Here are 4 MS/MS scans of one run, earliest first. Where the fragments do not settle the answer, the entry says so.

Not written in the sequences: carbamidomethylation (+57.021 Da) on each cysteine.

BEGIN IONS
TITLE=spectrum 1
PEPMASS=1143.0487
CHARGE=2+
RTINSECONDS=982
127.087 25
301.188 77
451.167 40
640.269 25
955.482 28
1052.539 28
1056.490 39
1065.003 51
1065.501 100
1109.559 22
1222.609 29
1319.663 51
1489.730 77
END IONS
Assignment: VGPP[+15.9949]GSNGNP[+15.9949]GPP[+15.9949]GPP[+15.9949]GPSGKDGPK - 35%
Measured neutral mass: 2284.083 Da
Explained peaks: 1065.501 is y23²⁺ 13C, 301.188 is y3, 1489.730 is y16, 1319.663 is y14, 1065.003 is y23²⁺, 1056.490 is y23-NH3²⁺, 1222.609 is y13, 955.482 is y10, 1052.539 is y11, 1109.559 is y12

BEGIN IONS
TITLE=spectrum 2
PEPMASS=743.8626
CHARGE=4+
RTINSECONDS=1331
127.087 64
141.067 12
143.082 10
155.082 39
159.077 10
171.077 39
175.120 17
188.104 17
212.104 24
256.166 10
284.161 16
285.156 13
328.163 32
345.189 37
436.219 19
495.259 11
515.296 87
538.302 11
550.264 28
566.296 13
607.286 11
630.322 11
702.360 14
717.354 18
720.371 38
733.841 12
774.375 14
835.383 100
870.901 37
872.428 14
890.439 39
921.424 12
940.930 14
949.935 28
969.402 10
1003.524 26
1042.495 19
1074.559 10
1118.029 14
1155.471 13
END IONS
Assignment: GPP[+15.9949]GPQGLP[+15.9949]GLAGTAGEP[+15.9949]GRDGNPGSDGLP[+15.9949]GR - 60%
Measured neutral mass: 2971.421 Da
Explained peaks: 835.383 is y17²⁺, 515.296 is y5, 127.087 is a2, 890.439 is b10, 155.082 is b2, 171.077 is int P[+15.9949]G, 720.371 is b8, 345.189 is y3, 870.901 is y18²⁺, 328.163 is y3-NH3, 949.935 is y20²⁺, 550.264 is b6, 1003.524 is b11, 212.104 is int NP, 436.219 is y9²⁺, 1042.495 is y11, 717.354 is y7, 175.120 is y1, 284.161 is int GLP[+15.9949], 872.428 is b10-H2O, 940.930 is y20-H2O²⁺, 1118.029 is y24-H2O²⁺, 702.360 is b8-H2O, 774.375 is y8, 566.296 is int P[+15.9949]GPQGL, 921.424 is y19²⁺, 733.841 is y15-NH3²⁺, 141.067 is int GT-H2O, 630.322 is y6, 607.286 is b7, 1074.559 is b12, 159.077 is int GT, 143.082 is int P[+15.9949]G-CO

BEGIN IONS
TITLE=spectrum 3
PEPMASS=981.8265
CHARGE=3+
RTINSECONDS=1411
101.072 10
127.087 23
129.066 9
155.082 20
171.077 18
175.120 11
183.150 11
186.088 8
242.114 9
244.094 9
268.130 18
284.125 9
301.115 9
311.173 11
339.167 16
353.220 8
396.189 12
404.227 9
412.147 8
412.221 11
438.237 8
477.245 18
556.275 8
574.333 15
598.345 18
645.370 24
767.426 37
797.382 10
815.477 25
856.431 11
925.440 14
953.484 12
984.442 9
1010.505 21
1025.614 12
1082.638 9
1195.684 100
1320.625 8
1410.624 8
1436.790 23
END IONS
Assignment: GDAGQPGEKGSP[+15.9949]GAQGPP[+15.9949]GAP[+15.9949]GPLGIAGITGAR - 35%
Measured neutral mass: 2942.458 Da
Explained peaks: 1195.684 is y13, 767.426 is y17²⁺, 815.477 is y9, 645.370 is y7, 127.087 is int PG-CO, 1436.790 is y16, 155.082 is int PG, 171.077 is int P[+15.9949]G, 268.130 is int GPP[+15.9949], 598.345 is y13²⁺, 339.167 is int PP[+15.9949]GA, 574.333 is y6, 396.189 is int QGPP[+15.9949], 1025.614 is y11, 175.120 is y1, 412.221 is int PGEK, 101.072 is immonium Q, 284.125 is int PGE, 129.066 is int AG, 244.094 is b3, 404.227 is y4, 984.442 is b11, 301.115 is b4, 242.114 is int P[+15.9949]GA, 1082.638 is y12, 556.275 is int PGEKGS, 438.237 is int P[+15.9949]GPLG, 412.147 is b5-NH3, 1410.624 is b16, 186.088 is int GQ

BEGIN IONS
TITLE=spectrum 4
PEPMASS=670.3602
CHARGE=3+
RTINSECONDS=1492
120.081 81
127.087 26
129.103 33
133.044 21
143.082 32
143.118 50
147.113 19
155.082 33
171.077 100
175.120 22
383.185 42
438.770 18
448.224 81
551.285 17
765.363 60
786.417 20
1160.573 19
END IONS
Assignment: GLP[+15.9949]GPP[+15.9949]GIKGPAGIP[+15.9949]GFP[+15.9949]GMK - 35%
Measured neutral mass: 2008.059 Da
Explained peaks: 171.077 is int P[+15.9949]G, 448.224 is y4, 120.081 is immonium F, 765.363 is y7, 143.118 is a2, 383.185 is y7²⁺, 155.082 is int GP, 129.103 is y1-H2O, 143.082 is int P[+15.9949]G-CO, 127.087 is int GP-CO, 786.417 is y16²⁺, 147.113 is y1, 1160.573 is y12, 551.285 is b6

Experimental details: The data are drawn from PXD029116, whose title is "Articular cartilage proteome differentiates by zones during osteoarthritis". The analysed material came from Homo sapiens. Experimental condition: material: articular cartilage; extract: superficial zone. Proteolysis: trypsin. Spectrometer: Q Exactive.